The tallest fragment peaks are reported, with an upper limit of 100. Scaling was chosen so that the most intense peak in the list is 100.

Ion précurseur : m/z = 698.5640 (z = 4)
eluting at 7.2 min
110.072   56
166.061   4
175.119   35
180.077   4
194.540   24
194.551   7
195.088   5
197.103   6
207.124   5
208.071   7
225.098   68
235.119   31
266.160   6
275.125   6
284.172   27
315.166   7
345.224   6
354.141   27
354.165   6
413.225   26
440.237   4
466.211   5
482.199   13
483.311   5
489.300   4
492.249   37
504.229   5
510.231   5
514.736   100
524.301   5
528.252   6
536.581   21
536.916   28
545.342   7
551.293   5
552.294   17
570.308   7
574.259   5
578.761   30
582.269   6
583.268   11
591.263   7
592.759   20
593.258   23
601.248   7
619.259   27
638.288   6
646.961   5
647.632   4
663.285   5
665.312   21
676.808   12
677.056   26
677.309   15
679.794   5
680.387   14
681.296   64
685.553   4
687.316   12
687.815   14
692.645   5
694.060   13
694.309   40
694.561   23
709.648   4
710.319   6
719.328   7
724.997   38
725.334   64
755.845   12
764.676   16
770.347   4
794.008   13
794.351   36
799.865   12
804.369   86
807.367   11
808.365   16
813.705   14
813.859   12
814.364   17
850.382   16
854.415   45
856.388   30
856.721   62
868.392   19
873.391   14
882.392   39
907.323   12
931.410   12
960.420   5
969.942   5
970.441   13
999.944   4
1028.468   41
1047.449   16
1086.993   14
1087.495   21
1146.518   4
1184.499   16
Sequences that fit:
1. SHEQHPHGHHPHAHHPHEHDTHR 0.99
PTMs: none
Molecular formula: C118H159N49O33
Calculated mass: 2790.2270 Da
Mass error: -0.0 ppm
Backbone bonds with an ion: 19 of 22
Neutral mass: 2790.227 Da
Stretches of unproven order: G8-H9, A13-H14, T21-H22
What each peak is: 110.072: immonium H; 175.119: y1; 195.088: int HG; 197.103: a2; 207.124: int HP-CO; 225.098: b2; 235.119: int HP; 275.125: int HH; 354.141: b3; 413.225: y3; 466.211: y7(2+); 482.199: b4; 504.229: y12(3+); 514.736: y8(2+); 528.252: y4; 536.581: y13(3+); 536.916: y13(3+) 13C; 574.259: y9-H2O(2+); 582.269: y14(3+); 583.268: y9(2+); 591.263: a5; 592.759: b10(2+); 593.258: b10(2+) 13C; 601.248: b5-H2O; 619.259: b5; 646.961: y16(3+); 665.312: y5; 676.808: y22(4+); 677.056: y22(4+) 13C; 677.309: y22(4+) 13C2; 687.316: y11(2+); 687.815: y11(2+) 13C; 692.645: y17(3+); 694.060: prec-H2O(4+); 694.309: prec-NH3(4+); 694.561: prec-NH3(4+) 13C; 709.648: b18(3+); 724.997: y18(3+); 725.334: y18(3+) 13C; 755.845: y12(2+); 794.351: y6; 804.369: y13(2+); 813.859: b14(2+); 814.364: b14(2+) 13C; 856.388: y21(3+); 856.721: y21(3+) 13C; 873.391: b15-H2O(2+); 882.392: b15(2+); 931.410: y7; 969.942: y16(2+); 1028.468: y8; 1047.449: b9; 1086.993: y18(2+); 1087.495: y18(2+) 13C; 1146.518: y19-H2O(2+); 1184.499: b10

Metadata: The sample analysed here came from Homo sapiens. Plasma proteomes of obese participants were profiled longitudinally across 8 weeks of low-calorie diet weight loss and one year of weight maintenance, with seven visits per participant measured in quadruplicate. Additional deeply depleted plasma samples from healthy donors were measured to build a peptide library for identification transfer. Recorded for this sample: material: blood plasma. Tandem mass spectra were obtained by HCD.